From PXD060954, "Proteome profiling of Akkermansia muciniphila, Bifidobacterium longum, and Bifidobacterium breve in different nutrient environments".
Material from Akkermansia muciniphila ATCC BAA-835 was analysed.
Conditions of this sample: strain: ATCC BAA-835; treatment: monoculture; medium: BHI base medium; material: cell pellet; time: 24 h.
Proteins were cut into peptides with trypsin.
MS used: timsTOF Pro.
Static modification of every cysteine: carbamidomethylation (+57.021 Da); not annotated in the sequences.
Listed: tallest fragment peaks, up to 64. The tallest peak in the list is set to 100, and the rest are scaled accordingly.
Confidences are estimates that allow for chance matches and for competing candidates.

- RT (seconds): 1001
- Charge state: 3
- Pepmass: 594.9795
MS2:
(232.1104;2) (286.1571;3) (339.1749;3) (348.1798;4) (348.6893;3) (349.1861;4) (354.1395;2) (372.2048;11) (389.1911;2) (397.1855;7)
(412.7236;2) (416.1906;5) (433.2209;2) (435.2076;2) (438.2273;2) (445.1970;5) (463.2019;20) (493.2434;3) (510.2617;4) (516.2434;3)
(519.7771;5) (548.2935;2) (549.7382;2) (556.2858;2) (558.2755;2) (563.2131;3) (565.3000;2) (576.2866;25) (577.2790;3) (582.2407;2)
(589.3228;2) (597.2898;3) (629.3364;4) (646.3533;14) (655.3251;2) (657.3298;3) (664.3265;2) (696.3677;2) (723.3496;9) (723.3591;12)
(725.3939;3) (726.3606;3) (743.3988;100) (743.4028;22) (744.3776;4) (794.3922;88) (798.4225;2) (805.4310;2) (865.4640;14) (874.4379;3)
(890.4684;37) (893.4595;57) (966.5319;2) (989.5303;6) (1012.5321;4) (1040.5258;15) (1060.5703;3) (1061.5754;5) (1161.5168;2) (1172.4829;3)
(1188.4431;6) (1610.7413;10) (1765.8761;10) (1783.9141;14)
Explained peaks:
794.3922  b7
893.4595  b8
890.4684  y8
576.2866  b5
743.4028  y7
463.2019  b4
1040.5258  b9
646.3533  y6
865.4640  a8
723.3591  b6
372.2048  y7^2
989.5303  y9
445.1970  b4-H2O
416.1906  internal FPGN
1012.5321  a9
510.2617  internal PGNQI
1060.5703  y10
725.3939  y7-H2O
548.2935  a5
589.3228  y5
558.2755  b5-H2O
438.2273  b8-H2O^2
435.2076  a4
Match: HTSHLFAVFPGNQISK (prob. 99%)
Theoretical neutral mass: 1781.9213 Da
Protein: Glycosyl hydrolase (Amuc_1120, B2UR61)
Location: 613-628
Species: Akkermansia muciniphila
Precursor neutral mass: 1781.917 Da
Stretches of unproven order: H1-H4, N12-K16